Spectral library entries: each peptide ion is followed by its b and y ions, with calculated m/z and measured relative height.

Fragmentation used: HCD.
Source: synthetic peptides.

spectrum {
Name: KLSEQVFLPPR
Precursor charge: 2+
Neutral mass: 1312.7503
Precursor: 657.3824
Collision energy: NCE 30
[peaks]
175.12 = 90 [y1+]; 242.19 = 140 [b2+]; 272.17 = 60 [y2+]; 329.22 = 50 [b3+]; 369.22 = 949 [y3+]; 458.26 = 60 [b4+]; 482.31 = 180 [y4+]; 586.32 = 50 [b5+]; 629.38 = 440 [y5+]; 685.39 = 120 [b6+];
728.45 = 280 [y6+]; 832.46 = 80 [b7+]; 856.50 = 290 [y7+]; 945.54 = 340 [b8+]; 985.55 = 170 [y8+]; 1042.59 = 20 [b9+]; 1072.58 = 999 [y9+]; 1185.66 = 400 [y10+]
}

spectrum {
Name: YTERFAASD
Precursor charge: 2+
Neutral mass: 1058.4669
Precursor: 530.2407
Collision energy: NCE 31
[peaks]
134.04 = 400 [y1+]; 221.08 = 999 [y2+]; 265.12 = 140 [b2+]; 292.11 = 80 [y3+]; 384.69 = 80 [b6++]; 420.21 = 60 [b7++]; 463.72 = 50 [b8++]; 550.26 = 90 [b4+]; 666.32 = 80 [y6+]; 697.33 = 80 [b5+];
768.37 = 410 [b6+]; 795.36 = 430 [y7+]; 839.40 = 919 [b7+]; 896.41 = 340 [y8+]; 926.44 = 170 [b8+]
}

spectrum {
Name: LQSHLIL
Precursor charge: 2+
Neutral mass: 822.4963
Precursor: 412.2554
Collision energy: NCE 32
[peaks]
132.10 = 480 [y1+]; 233.62 = 70 [b4++]; 242.15 = 130 [b2+]; 245.19 = 150 [y2+]; 290.17 = 80 [b5++]; 329.18 = 50 [b3+]; 466.24 = 999 [b4+]; 495.33 = 70 [y4+]; 579.32 = 779 [b5+]; 582.36 = 90 [y5+];
692.41 = 150 [b6+]; 710.42 = 70 [y6+]
}

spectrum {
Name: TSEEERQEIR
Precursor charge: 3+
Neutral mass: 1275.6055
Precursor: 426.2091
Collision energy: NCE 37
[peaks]
175.12 = 809 [y1+]; 189.09 = 340 [b2+]; 288.20 = 460 [y2+]; 351.21 = 330 [y5++]; 415.73 = 549 [y6++]; 417.25 = 160 [y3+]; 480.25 = 480 [y7++]; 544.77 = 579 [y8++]; 588.29 = 999 [y9++]; 860.37 = 160 [b7+]
}

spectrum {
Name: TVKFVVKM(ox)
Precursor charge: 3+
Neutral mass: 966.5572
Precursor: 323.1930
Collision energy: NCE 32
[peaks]
166.05 = 519 [y1+]; 201.12 = 110 [b2+]; 294.15 = 999 [y2+]; 329.22 = 170 [b3+]; 384.23 = 50 [y6++]; 393.22 = 460 [y3+]; 476.29 = 190 [b4+]; 492.29 = 80 [y4+]; 575.36 = 180 [b5+]; 639.35 = 210 [y5+]
}

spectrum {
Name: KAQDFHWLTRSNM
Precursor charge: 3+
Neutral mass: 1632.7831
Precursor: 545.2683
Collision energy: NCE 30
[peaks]
110.07 = 408 [imm(H)]; 150.06 = 122 [y1+]; 200.14 = 41 [b2+]; 328.20 = 41 [b3+]; 364.18 = 306 [b6++]; 443.22 = 469 [b4+]; 454.23 = 82 [y7++]; 457.22 = 265 [b7++]; 507.23 = 82 [y4+]; 513.76 = 122 [b8++];
522.76 = 245 [y8++]; 590.29 = 245 [b5+]; 596.29 = 408 [y9++]; 608.28 = 612 [y5+]; 653.80 = 122 [y10++]; 717.83 = 184 [y11++]; 721.37 = 999 [y6+]; 727.35 = 510 [b6+]; 742.87 = 82 [b12++]; 753.35 = 836 [y12++];
907.45 = 795 [y7+]; 1044.50 = 61 [y8+]; 1306.60 = 20 [y10+]
}

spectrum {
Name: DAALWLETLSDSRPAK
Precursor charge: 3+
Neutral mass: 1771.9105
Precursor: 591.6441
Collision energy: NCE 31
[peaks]
147.11 = 130 [y1+]; 187.07 = 999 [b2+]; 258.11 = 899 [b3+]; 315.20 = 110 [y3+]; 371.19 = 260 [b4+]; 487.77 = 160 [y9++]; 552.29 = 310 [y10++]; 557.27 = 90 [b5+]; 558.34 = 400 [y5+]; 608.83 = 509 [y11++];
673.36 = 180 [y6+]; 701.87 = 719 [y12++]; 758.41 = 260 [y13++]; 760.39 = 599 [y7+]; 793.93 = 290 [y14++]; 873.48 = 320 [y8+]; 974.53 = 500 [y9+]; 1103.57 = 500 [y10+]; 1216.65 = 180 [y11+]
}

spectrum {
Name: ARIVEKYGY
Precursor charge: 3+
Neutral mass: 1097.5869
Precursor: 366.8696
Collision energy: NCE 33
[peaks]
182.08 = 280 [y1+]; 228.15 = 999 [b2+]; 239.10 = 100 [y2+]; 341.23 = 559 [b3+]; 402.17 = 80 [y3+]; 430.75 = 20 [b7++]; 440.30 = 150 [b4+]; 459.26 = 50 [b8++]; 530.26 = 120 [y4+]; 569.34 = 80 [b5+];
659.30 = 80 [y5+]; 697.44 = 30 [b6+]
}

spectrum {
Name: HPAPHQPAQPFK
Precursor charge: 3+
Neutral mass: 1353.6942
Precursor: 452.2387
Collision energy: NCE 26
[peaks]
147.11 = 100 [y1+]; 235.12 = 130 [b2+]; 270.64 = 190 [b5++]; 294.18 = 30 [y2+]; 306.16 = 70 [b3+]; 334.67 = 629 [b6++]; 344.19 = 220 [y6++]; 383.19 = 10 [b7++]; 391.23 = 340 [y3+]; 403.21 = 110 [b4+];
418.71 = 60 [b8++]; 476.75 = 50 [y8++]; 482.74 = 270 [b9++]; 519.29 = 20 [y4+]; 525.28 = 280 [y9++]; 531.27 = 110 [b10++]; 540.27 = 390 [b5+]; 560.80 = 50 [y10++]; 590.33 = 70 [y5+]; 604.80 = 30 [b11++];
609.32 = 410 [y11++]; 668.33 = 70 [b6+]; 687.38 = 999 [y6+]; 815.44 = 50 [y7+]; 964.47 = 20 [b9+]; 1049.55 = 20 [y9+]
}

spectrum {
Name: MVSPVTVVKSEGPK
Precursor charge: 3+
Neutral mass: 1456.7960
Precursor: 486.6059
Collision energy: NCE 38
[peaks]
147.11 = 170 [y1+]; 231.12 = 270 [b2+]; 244.17 = 170 [y2+]; 301.19 = 410 [y3+]; 318.15 = 40 [b3+]; 323.18 = 20 [y6++]; 372.72 = 60 [y7++]; 422.25 = 70 [y8++]; 430.23 = 130 [y4+]; 472.77 = 220 [y9++];
514.27 = 10 [b5+]; 517.26 = 519 [y5+]; 522.31 = 110 [y10++]; 570.83 = 310 [y11++]; 614.35 = 150 [y12++]; 645.36 = 490 [y6+]; 744.43 = 759 [y7+]; 843.49 = 420 [y8+]; 944.54 = 999 [y9+]; 1043.61 = 260 [y10+];
1140.66 = 50 [y11+]
}

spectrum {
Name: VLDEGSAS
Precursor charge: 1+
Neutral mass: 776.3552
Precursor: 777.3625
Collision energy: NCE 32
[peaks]
177.09 = 120 [y2+]; 213.16 = 549 [b2+]; 264.12 = 80 [y3+]; 321.14 = 130 [y4+]; 328.19 = 999 [b3+]; 450.18 = 110 [y5+]; 457.23 = 210 [b4+]; 514.25 = 50 [b5+]; 565.21 = 60 [y6+]; 601.28 = 120 [b6+];
672.32 = 80 [b7+]
}